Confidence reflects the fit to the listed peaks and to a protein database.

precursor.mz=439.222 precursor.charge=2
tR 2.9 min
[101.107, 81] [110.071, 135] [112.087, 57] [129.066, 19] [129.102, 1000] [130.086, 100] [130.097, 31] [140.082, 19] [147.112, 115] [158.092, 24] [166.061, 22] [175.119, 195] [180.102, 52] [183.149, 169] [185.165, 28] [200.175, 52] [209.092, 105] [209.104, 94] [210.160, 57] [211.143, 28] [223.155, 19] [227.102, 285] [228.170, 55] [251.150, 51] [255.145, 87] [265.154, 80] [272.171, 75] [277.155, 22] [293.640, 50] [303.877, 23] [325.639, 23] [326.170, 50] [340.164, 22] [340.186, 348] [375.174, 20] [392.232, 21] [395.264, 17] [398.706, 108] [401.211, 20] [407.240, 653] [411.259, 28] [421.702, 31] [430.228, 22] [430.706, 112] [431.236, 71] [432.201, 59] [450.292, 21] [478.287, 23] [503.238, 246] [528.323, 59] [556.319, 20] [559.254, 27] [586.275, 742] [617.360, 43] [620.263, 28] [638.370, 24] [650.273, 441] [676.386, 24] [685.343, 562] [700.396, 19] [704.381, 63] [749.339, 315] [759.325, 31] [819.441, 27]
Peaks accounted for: 175.119: y(1) +R, 272.171: y(2) +P, 432.201: y(3) +C[+57.0215], 503.238: y(4) +A, 650.273: y(5) +M[+15.9949], 325.639: y(5)++, 749.339: y(6) +V, 375.174: y(6)++, 228.170: b(2) +KV, 158.092: y(1)-NH3, 255.145: y(2)-NH3, 586.275: y(5)-CH4SO, 293.640: y(5)-CH4SO++, 685.343: y(6)-CH4SO, 210.160: b(2)-H2O, 211.143: b(2)-NH3, 101.107: a(1), 200.175: a(2), 430.706: parent-NH3++, 112.087: imm. R-NH3
Proposed peptides:
#1 KVM[+15.9949]AC[+57.0215]PR (prob. 99%)
Formula: C35H64N12O10S2
Intensity explained: 44%
Bonds covered: 6 of 6
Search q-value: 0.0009
Protein's organism: Homo sapiens
Order taken from the database: none

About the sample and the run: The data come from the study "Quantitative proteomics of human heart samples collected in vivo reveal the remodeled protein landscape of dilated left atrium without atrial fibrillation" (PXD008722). The specimen is from Homo sapiens. Conditions of this sample: material: right atrium biopsy; clinical group: mitral valve regurgitation; fraction: 11. For digestion, trypsin was used. Fragmentation by HCD; spectra measured on Q Exactive.